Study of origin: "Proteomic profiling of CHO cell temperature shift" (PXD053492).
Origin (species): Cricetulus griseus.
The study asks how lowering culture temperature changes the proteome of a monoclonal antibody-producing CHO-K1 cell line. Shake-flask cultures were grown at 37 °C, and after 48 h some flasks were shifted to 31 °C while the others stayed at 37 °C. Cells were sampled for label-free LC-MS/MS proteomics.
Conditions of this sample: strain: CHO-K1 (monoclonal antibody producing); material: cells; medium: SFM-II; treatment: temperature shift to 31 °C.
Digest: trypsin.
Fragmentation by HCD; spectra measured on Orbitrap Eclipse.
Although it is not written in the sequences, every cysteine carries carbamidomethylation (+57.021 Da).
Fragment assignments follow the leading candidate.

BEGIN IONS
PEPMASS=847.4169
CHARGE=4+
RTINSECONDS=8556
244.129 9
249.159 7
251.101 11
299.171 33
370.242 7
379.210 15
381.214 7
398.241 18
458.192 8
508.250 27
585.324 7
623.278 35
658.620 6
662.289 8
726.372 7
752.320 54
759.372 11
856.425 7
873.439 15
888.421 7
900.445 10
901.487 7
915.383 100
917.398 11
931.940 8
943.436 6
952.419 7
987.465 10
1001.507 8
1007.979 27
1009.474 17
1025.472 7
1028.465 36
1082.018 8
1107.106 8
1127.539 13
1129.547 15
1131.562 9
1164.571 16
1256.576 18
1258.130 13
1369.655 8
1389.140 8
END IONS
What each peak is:
244.129  internal DK
299.171  b3
370.242  a4
379.210  y3
381.214  b4-NH3
398.241  b4
458.192  y7 2+
508.250  y4
623.278  y5
726.372  b7
752.320  y6
856.425  y14 2+
873.439  b8
915.383  y7
1007.979  y17 2+
1028.465  y8
1127.539  y9
1129.547  prec 3+
1164.571  y20 2+
1256.576  y10
1369.655  y11
Candidates, best first: {"LNAVVNDFWAEISESVDKIEVLYEDEGFR": "secure, 99%"}
Chemical formula: C153H228N36O51
Precursor mass error: +0.9 ppm
Share of listed intensity explained: 71%
Neutral mass: 3385.638 Da